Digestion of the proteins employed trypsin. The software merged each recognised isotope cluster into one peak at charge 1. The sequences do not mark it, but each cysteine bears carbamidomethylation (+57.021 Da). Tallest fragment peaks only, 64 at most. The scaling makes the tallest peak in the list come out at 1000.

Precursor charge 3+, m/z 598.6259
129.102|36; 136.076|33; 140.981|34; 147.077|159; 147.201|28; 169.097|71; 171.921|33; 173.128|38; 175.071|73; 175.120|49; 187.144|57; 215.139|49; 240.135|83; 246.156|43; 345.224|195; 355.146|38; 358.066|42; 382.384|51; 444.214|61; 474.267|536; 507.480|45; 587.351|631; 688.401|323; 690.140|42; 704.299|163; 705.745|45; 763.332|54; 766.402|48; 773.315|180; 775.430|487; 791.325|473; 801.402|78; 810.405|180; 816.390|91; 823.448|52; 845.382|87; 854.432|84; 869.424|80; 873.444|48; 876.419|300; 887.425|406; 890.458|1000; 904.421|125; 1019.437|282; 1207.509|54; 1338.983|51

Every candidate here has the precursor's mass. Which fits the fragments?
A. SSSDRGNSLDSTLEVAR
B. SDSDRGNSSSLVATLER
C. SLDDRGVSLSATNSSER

A fits best. b and y ion matches: 15 for A, 2 for B and 1 for C.

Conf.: 99%
Peak assignments: 890.458: y8+, 587.351: y5+, 474.267: y4+, 775.430: y7+, 791.325: b8+, 688.401: y6+, 876.419: a9+, 1019.437: b10+, 345.224: y3+, 810.405: y15++, 773.315: b8-H2O+, 704.299: b7+, 147.077: a2+, 904.421: b9+, 801.402: y15-H2O++, 175.071: b2+, 187.144: int. TL-CO, 1207.509: b12+, 763.332: a8+, 215.139: int. TL, 175.120: y1+, 873.444: y8-NH3+, 246.156: y2+